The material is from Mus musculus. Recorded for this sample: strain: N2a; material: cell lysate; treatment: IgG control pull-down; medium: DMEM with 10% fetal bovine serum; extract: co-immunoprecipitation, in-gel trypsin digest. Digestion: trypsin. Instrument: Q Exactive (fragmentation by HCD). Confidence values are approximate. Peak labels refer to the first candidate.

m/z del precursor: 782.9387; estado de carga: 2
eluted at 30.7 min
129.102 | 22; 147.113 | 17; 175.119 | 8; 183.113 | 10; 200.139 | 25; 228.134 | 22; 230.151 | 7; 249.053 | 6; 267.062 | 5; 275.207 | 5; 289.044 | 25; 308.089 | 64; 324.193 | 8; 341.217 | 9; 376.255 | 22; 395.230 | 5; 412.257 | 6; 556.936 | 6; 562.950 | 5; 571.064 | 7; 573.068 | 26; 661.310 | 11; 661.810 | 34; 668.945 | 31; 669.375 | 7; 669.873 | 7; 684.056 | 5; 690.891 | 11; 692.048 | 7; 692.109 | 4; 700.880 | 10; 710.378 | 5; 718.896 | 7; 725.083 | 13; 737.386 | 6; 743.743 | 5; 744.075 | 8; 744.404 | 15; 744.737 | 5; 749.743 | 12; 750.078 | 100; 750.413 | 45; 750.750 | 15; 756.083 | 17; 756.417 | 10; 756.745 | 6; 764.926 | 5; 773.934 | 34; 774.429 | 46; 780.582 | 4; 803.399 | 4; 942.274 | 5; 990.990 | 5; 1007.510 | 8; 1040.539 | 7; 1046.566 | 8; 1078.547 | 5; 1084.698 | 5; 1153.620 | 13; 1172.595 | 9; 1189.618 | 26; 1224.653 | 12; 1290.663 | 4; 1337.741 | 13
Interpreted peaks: 147.113 (y1 +K), 275.207 (y2 +K), 376.255 (y3 +T), 1040.539 (y9), 1153.620 (y10 +L), 1224.653 (y11 +A), 1337.741 (y12 +L), 669.375 (y12++), 228.134 (b2 +QV), 341.217 (b3 +L), 412.257 (b4 +A), 1189.618 (b11), 1290.663 (b12 +T), 129.102 (y1-H2O), 324.193 (b3-NH3), 395.230 (b4-NH3), 1172.595 (b11-NH3), 700.880 (b13-H2O++), 200.139 (a2), 773.934 (p-H2O++), 774.429 (p-NH3++), 669.873 (y12++ isotope)
Rank 1: QVLALQSQLADTKK plus a sodium ion in place of a proton (+21.982 Da), site not determined [highly likely, 90%]
From protein: Myosin-10 (Myh10, Q61879)
Protein positions: 1365-1378
Species: Mus musculus
Observed mass: 1563.863 Da